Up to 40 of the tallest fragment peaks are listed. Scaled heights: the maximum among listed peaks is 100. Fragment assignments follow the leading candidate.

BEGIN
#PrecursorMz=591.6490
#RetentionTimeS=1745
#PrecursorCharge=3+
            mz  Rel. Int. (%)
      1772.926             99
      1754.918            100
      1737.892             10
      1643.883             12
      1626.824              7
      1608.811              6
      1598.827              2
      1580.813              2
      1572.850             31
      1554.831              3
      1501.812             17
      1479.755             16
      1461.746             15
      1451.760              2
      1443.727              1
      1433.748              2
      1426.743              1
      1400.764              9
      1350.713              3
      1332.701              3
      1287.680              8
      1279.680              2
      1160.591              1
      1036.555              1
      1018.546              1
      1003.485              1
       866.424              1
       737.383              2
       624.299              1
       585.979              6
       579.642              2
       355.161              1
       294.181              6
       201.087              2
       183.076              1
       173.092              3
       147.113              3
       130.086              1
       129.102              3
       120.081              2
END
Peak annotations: 147.113: y1, 294.181: y2, 624.299: y5, 737.383: y6, 866.424: y7, 1003.485: y8, 1287.680: y10, 1400.764: y11, 1501.812: y12, 1572.850: y13, 1643.883: y14, 201.087: b2, 1036.555: b9, 1350.713: b12, 1479.755: b13, 1626.824: b14, 129.102: y1-H2O, 130.086: y1-NH3, 1554.831: y13-H2O, 183.076: b2-H2O, 355.161: b4-H2O, 1018.546: b9-H2O, 1332.701: b12-H2O, 1461.746: b13-H2O, 1608.811: b14-H2O, 173.092: a2, 1451.760: a13, 1598.827: a14, 1772.926: precursor, 120.081: immonium F
Peptide candidates:
- EAATIKRHEISNEFK (99%)
Modified residues: none; Molecular formula: C77H125N23O25; Calculated mass: 1771.9217 Da; Precursor error: +2.0 ppm; Residues whose order the peaks leave open: K6-R7, S11-N12

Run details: Source organism: Bos taurus. Digestion: none; peptides measured without protease treatment.